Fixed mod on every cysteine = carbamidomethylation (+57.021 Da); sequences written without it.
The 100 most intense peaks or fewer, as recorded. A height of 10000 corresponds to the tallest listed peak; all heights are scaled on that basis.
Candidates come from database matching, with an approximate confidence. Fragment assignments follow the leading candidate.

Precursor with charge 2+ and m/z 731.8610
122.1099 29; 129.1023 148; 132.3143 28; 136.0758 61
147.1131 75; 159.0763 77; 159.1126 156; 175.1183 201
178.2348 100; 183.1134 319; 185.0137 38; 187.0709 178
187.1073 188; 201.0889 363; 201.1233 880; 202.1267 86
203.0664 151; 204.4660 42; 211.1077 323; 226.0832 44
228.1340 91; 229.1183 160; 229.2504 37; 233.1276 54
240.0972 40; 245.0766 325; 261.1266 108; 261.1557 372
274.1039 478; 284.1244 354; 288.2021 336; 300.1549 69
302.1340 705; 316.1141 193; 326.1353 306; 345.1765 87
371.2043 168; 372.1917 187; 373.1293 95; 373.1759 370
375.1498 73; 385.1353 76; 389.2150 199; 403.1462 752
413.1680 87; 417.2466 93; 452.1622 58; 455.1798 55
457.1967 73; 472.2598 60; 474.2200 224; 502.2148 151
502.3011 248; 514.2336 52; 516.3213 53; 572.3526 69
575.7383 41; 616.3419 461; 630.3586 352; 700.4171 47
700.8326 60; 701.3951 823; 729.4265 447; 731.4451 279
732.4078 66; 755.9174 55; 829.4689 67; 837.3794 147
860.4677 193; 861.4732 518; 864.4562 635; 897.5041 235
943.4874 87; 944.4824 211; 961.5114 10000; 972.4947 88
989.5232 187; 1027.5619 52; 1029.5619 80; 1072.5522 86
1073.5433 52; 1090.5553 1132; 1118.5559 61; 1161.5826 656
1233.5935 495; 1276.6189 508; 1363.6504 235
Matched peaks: y1 +R at 175.1183, y2 +L at 288.2021, y3 +E at 417.2466, y4 +V at 516.3213, y5 +N at 630.3586, y6 +A at 701.3951, y7 +Y at 864.4562, y8 +P at 961.5114, y9 +E at 1090.5553, y10 +A at 1161.5826, y11 +D at 1276.6189, y12 +S at 1363.6504, b2 +VS at 187.1073, b3 +D at 302.1340, b4 +A at 373.1759, b5 +E at 502.2148, y8-NH3 at 944.4824, y8-H2O^2+ at 472.2598, y9-H2O at 1072.5522, b3-H2O at 284.1244, a2 at 159.1126, a4 at 345.1765, a5 at 474.2200, internal-DA-CO at 159.0763, internal-DA at 187.0709, internal-AE at 201.0889, internal-VE-CO at 201.1233, internal-SD at 203.0664, internal-VE-H2O at 211.1077, internal-VE at 229.1183, internal-SDA at 274.1039, internal-DAE at 316.1141, internal-SDAE at 403.1462, internal-DAEP at 413.1680, imm Y at 136.0758, internal-VE-CO iso1 at 202.1267
Candidate peptides:
- VSDAEPYANVELR | 99%
Precursor mass error: -1.7 ppm
Matched intensity: 75%
Bonds covered: 12 of 12
From protein: E3 ubiquitin-protein ligase (LOC113507692, A0A7E5WZW1)
Residues: 64-76
Residues the ladder does not order: none

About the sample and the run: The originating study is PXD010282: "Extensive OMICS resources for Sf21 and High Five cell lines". Species listed for the study: Spodoptera frugiperda and Trichoplusia ni. The sample: strain: High Five; material: cells; extract: tryptic peptides, high pH reversed-phase prefractionated; method: MaxQuant Andromeda peak list, HCD FTMS. The proteins underwent trypsin digestion. The peak lists were processed by MaxQuant, which moves fragments of known charge to their 1+ m/z.